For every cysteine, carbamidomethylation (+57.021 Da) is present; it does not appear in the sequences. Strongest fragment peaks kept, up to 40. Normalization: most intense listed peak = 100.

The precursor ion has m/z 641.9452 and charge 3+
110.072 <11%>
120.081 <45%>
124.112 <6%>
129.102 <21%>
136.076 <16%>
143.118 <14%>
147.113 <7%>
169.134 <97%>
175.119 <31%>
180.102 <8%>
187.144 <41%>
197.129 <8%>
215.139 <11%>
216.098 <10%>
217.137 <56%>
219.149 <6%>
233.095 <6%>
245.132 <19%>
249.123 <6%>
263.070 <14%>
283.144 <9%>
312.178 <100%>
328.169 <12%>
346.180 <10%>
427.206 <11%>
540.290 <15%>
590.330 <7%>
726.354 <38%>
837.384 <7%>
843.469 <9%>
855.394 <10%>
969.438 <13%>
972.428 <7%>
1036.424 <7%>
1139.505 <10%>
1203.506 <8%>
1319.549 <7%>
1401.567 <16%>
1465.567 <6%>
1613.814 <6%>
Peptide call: LMTIM[Oxidation]DSM[Oxidation]NEGELDHR
Estimated probability: 99%
Theoretical neutral mass: 1922.8172 Da
Share of listed intensity explained: 61%
Measured neutral mass: 1922.814 Da
What each peak is:
110.072 <11%> "imm(H)"
120.081 <45%> "none"
124.112 <6%> "none"
129.102 <21%> "none"
136.076 <16%> "none"
143.118 <14%> "none"
147.113 <7%> "none"
169.134 <97%> "none"
175.119 <31%> "y1"
180.102 <8%> "none"
187.144 <41%> "TI-28 internal"
197.129 <8%> "TI-18 internal"
215.139 <11%> "TI internal"
216.098 <10%> "none"
217.137 <56%> "a2"
219.149 <6%> "none"
233.095 <6%> "MT internal"
245.132 <19%> "b2"
249.123 <6%> "none"
263.070 <14%> "M[Oxidation]D internal"
283.144 <9%> "none"
312.178 <100%> "y2"
328.169 <12%> "b3-18"
346.180 <10%> "b3"
427.206 <11%> "y3"
540.290 <15%> "y4"
590.330 <7%> "none"
726.354 <38%> "y6"
837.384 <7%> "y7-18"
843.469 <9%> "none"
855.394 <10%> "y7"
969.438 <13%> "y8"
972.428 <7%> "none"
1036.424 <7%> "none"
1139.505 <10%> "y10-64"
1203.506 <8%> "y10"
1319.549 <7%> "none"
1401.567 <16%> "y12-64"
1465.567 <6%> "y12"
1613.814 <6%> "none"

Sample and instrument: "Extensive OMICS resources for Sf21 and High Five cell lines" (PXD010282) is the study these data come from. The study covers Spodoptera frugiperda and Trichoplusia ni. Sample conditions: strain: Sf21; material: cells; extract: tryptic peptides, high pH reversed-phase prefractionated; method: MaxQuant Andromeda peak list, HCD FTMS. The digestion used trypsin. Fragment peaks have been charge-reduced to 1+ wherever their charge could be determined.